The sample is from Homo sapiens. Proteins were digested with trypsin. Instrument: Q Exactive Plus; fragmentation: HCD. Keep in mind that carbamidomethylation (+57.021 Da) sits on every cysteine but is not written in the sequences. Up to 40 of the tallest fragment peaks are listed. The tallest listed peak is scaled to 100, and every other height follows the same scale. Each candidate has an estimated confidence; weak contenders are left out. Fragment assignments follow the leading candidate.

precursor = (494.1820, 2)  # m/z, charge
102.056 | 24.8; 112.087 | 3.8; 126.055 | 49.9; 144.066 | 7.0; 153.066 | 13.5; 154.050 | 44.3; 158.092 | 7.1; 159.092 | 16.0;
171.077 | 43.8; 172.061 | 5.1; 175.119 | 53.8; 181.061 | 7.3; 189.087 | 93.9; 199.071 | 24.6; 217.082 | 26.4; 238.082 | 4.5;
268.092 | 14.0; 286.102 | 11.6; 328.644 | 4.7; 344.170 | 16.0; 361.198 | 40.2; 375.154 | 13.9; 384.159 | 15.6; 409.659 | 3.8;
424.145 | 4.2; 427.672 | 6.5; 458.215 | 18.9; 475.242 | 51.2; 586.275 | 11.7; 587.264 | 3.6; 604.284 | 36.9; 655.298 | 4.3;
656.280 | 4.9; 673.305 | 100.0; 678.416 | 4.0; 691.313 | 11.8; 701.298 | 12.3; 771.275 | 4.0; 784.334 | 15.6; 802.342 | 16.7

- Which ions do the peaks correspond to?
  {"y(1) +R": 175.119, "y(2) +W": 361.198, "y(3) +N": 475.242, "y(4) +E": 604.284, "y(5) +S[+79.9663]": 771.275, "b(2) +SE": 217.082, "y(1)-NH3": 158.092, "y(2)-NH3": 344.170, "y(3)-NH3": 458.215, "y(4)-H2O": 586.275, "y(5)-H3PO4": 673.305, "y(6)-H3PO4": 802.342, "b(2)-H2O": 199.071, "b(3)-H3PO4": 286.102, "a(2)": 189.087, "imm. E": 102.056, "imm. R-NH3": 112.087, "imm. W": 159.092}

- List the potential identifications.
  SES[+79.9663]ENWR [90%]; alternatively S[+79.9663]ESENWR [10%]
The site of the modification is ambiguous.

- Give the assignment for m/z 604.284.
  Identity of m/z 604.284: y(4) - the last 4 residues (ENWR), charge 1+.

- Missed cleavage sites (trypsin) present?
  No site was missed.

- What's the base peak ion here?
  m/z 673.305 is assigned as y(5)-H3PO4, that is, the last 5 residues (SENWR), charge 1+ after loss of phosphoric acid.

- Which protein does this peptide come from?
  GRB10-interacting GYF protein 2 (GIGYF2, Q6Y7W6), residues 199 to 205.